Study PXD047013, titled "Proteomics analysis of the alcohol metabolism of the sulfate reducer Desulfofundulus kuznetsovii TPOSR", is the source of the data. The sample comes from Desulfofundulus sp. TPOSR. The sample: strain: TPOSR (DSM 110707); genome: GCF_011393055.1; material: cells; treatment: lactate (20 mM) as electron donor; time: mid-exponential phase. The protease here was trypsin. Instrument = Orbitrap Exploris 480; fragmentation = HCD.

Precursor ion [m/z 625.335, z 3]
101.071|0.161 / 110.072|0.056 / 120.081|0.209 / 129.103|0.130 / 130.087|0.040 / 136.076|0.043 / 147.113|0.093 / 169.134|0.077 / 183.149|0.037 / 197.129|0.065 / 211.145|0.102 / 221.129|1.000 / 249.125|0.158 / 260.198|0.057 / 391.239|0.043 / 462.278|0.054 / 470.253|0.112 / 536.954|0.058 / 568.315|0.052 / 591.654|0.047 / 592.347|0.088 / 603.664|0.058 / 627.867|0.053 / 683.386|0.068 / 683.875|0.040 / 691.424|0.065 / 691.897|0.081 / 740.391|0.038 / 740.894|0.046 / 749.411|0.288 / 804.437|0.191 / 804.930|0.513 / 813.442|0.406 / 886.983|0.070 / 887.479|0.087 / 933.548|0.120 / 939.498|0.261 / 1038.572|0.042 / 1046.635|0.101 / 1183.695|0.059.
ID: TFQDQAHLEITKAMLK, probability 99%
Chemical formula: C83H136N22O25S
Monoisotopic mass: 1872.9768 Da
Explained intensity: 81%
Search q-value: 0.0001
Source protein: Carbon monoxide dehydrogenase (SAMN02745219_00981, A0A1M6DNC7)
Residues: 474-489
Precursor neutral mass: 1872.983 Da
Order not fixed by the main ion series: E9-I10, T11-K12
Fragment ions:
147.113: y1
260.198: y2
391.239: y3
462.278: y4
691.424: y6
933.548: y8
1046.635: y9
1183.695: y10
592.347: y10++
627.867: y11++
691.897: y12++
749.411: y13++
813.442: y14++
886.983: y15++
591.654: y15+++
249.125: b2
129.103: y1-H2O
130.087: y1-NH3
683.386: y12-NH3++
740.894: y13-NH3++
804.437: y14-H2O++
804.930: y14-NH3++
221.129: a2
101.071: immonium Q
110.072: immonium H
120.081: immonium F
887.479: y15++ isotope